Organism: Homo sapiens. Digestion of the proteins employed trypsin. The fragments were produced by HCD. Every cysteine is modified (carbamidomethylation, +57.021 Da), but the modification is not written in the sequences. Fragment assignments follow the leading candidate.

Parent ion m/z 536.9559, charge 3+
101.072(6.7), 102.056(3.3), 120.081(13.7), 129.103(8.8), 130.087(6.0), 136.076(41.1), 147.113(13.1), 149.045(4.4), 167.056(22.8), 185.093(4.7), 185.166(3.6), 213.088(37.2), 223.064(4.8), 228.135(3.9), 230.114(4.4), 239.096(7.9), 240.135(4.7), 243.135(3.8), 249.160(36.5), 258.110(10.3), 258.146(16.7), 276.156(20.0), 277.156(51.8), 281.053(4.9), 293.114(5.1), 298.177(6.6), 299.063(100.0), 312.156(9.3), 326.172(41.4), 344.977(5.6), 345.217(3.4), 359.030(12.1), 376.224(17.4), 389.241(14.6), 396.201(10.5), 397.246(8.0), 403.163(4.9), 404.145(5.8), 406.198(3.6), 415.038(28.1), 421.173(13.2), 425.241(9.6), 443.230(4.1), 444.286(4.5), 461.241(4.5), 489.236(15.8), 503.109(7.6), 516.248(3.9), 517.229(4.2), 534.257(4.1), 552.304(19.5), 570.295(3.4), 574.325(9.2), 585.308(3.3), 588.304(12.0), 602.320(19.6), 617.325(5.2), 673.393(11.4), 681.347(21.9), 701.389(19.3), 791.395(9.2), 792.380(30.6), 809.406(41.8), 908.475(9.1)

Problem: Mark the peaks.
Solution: 101.07 -> imm. Q, 102.06 -> imm. E, 129.10 -> y1-H2O, 130.09 -> y1-NH3, 136.08 -> imm. Y, 147.11 -> y1, 185.09 -> int(PD-CO), 213.09 -> int(PD), 228.14 -> int(VQ), 230.11 -> int(QE-CO), 243.14 -> int(IE), 249.16 -> a2, 258.11 -> int(QE), 258.15 -> y2-H2O, 276.16 -> y2, 277.16 -> b2, 293.11 -> int(EY), 312.16 -> int(VPD), 326.17 -> int(PDL), 376.22 -> b3, 389.24 -> y3, 396.20 -> y6-H2O++, 403.16 -> int(QEY-H2O), 406.20 -> int(EYI), 421.17 -> int(QEY), 425.24 -> int(LVPD), 534.26 -> int(QEYI), 552.30 -> y4, 570.30 -> b5-H2O, 588.30 -> b5, 617.33 -> y10++, 673.39 -> a6, 681.35 -> y5, 701.39 -> b6, 791.40 -> y6-H2O, 792.38 -> y6-NH3, 809.41 -> y6, 908.48 -> y7

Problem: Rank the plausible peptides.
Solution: {"YLVPDLVQEYIEK": "very high"}

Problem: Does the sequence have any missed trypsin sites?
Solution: Zero missed sites.

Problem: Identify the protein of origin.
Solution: Nicotinamide/nicotinic acid mononucleotide adenylyltransferase 1 (NMNAT1, Q9HAN9), residues 238 to 250.

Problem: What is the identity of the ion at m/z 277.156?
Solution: m/z 277.156 corresponds to b2, i.e. the first 2 residues (YL), charge 1+.